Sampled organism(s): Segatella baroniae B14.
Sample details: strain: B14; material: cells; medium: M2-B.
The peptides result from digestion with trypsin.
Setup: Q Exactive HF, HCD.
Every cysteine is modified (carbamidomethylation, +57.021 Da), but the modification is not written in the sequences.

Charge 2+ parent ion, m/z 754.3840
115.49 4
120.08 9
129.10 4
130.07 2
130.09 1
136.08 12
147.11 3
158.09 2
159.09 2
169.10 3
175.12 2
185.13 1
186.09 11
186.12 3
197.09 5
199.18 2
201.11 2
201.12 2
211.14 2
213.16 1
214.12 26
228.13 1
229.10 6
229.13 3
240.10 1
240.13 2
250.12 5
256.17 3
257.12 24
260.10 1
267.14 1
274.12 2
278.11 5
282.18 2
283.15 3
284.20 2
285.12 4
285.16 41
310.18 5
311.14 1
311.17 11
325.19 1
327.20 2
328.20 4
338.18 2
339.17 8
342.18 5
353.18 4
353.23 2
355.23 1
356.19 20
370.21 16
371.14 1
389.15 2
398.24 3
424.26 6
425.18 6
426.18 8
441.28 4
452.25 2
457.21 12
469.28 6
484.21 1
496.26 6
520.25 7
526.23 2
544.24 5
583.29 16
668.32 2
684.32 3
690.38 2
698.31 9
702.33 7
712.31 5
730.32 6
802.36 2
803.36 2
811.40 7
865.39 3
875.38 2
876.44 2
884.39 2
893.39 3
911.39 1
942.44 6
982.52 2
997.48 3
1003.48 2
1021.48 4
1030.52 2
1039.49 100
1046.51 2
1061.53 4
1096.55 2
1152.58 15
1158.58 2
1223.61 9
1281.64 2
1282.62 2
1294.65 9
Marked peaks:
129.10  y1-H2O
130.09  y1-NH3
136.08  immonium Y
147.11  y1
158.09  NA-CO internal
159.09  immonium W
185.13  AL internal
186.09  NA internal
186.12  a2
197.09  b2-NH3
201.11  PM-CO internal
211.14  LP internal
214.12  b2
229.10  PM internal
256.17  AAL internal
257.12  NAA internal
267.14  b3-H2O
274.12  SW internal
282.18  ALP internal
285.16  b3
310.18  y2
328.20  a4
338.18  b4-H2O
339.17  b4-NH3
356.19  b4
370.21  NAAL internal
371.14  DSW-H2O internal
389.15  DSW internal
441.28  a5
452.25  b5-NH3
457.21  PMID internal
469.28  b5
496.26  y3
520.25  y8²⁺
544.24  PMIDS internal
583.29  y4
698.31  y5
811.40  y6
942.44  y7
1021.48  y8-H2O
1039.49  y8
1152.58  y9
1223.61  y10
1294.65  y11
Proposed peptides:
1) VNAALPMIDSWYK (confident, 99%)
Modified residues: none
Elemental formula: C70H106N16O19S
Calculated mass: 1506.7541 Da
Explained intensity: 72%
Cleavages seen: 11 of 12
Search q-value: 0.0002
Organism: Segatella baroniae
Measured neutral mass: 1506.753 Da
Order taken from the database: V1-N2